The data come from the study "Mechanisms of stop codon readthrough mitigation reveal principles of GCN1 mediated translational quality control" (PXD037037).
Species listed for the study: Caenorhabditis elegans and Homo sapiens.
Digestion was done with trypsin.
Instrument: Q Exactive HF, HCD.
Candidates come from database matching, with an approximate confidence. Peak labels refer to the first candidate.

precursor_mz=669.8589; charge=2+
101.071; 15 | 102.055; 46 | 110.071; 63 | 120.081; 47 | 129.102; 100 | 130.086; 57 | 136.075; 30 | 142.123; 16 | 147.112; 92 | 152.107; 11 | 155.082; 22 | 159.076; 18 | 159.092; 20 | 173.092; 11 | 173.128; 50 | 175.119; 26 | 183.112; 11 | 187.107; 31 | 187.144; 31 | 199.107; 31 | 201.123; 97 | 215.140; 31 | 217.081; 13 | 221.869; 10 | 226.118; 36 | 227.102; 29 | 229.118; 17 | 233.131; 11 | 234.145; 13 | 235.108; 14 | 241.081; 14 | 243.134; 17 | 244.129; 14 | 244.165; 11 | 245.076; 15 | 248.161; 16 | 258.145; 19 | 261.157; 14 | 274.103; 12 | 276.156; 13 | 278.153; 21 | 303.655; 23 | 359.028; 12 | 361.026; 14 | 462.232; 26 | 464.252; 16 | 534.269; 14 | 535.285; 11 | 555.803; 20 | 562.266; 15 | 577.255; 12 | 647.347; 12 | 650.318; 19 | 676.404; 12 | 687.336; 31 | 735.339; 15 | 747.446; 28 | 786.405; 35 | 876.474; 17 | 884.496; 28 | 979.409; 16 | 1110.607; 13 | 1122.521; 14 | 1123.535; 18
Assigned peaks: 102.06 [E immonium] | 110.07 [H immonium] | 129.10 [y1-H2O+] | 130.09 [y1-NH3+] | 147.11 [y1+] | 201.12 [a2+] | 229.12 [b2+] | 278.15 [y2+] | 464.25 [y3+] | 534.27 [int PEHAV] | 555.80 [y9++] | 647.35 [int PEHAVL] | 676.40 [y5+] | 747.45 [y6+] | 884.50 [y7+]
Putative peptide: DLPEHAVLK[+58.0055]MK (75%)
Observed mass: 1337.703 Da